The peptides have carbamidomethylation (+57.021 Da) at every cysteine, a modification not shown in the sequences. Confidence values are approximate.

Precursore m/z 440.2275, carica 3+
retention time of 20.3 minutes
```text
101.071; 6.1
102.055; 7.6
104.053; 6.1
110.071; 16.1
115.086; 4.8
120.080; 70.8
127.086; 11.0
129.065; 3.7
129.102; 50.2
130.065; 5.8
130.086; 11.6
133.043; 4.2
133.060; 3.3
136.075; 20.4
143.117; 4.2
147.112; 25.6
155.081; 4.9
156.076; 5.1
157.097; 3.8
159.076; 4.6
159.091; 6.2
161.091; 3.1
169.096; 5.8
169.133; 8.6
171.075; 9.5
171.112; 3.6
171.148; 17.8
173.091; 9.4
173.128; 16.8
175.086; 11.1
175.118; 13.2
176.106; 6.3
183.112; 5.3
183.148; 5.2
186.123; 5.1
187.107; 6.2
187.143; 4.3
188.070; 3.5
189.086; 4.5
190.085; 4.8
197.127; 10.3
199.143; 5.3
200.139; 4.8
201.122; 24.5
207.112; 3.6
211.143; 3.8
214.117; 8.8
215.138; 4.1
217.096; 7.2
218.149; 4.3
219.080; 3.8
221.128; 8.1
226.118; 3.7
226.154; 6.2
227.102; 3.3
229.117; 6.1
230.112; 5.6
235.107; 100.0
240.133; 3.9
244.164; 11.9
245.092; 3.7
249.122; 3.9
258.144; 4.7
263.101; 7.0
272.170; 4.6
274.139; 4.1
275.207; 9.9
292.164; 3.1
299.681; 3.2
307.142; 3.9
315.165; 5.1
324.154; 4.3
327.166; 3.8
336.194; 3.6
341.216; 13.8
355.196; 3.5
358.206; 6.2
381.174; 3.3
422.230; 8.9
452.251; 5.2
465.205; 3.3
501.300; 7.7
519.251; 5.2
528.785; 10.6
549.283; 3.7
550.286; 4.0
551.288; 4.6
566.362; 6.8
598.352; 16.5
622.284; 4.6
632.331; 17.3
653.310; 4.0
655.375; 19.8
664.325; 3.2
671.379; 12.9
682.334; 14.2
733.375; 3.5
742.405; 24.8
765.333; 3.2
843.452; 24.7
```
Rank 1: DFGGVTSGPPEKK
Reliability: high, 99%
Alternatives: nothing close
Explained intensity: 46%; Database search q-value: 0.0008
Ions assigned: [(102.055, "imm(E)"), (120.080, "imm(F)"), (129.102, "y1-18"), (130.086, "y1-17"), (147.112, "y1"), (214.117, "internal GGV"), (235.107, "a2"), (240.133, "internal GVT-18"), (245.092, "b2-18"), (258.144, "internal GVT"), (263.101, "b2"), (275.207, "y2"), (299.681, "y5^2+"), (315.165, "internal GGVT"), (324.154, "internal PPE"), (355.196, "internal PEK"), (381.174, "internal GPPE"), (422.230, "y8^2+"), (452.251, "internal PPEK"), (501.300, "y4"), (528.785, "y11^2+"), (598.352, "y5"), (655.375, "y6"), (742.405, "y7"), (843.452, "y8")]

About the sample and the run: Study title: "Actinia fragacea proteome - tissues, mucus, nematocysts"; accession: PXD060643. The sample analysed here came from Actinia fragacea. Recorded for this sample: extract: SDT buffer protein extract, trypsin digest. Proteins were subjected to digestion with trypsin. Data acquired on Q Exactive HF.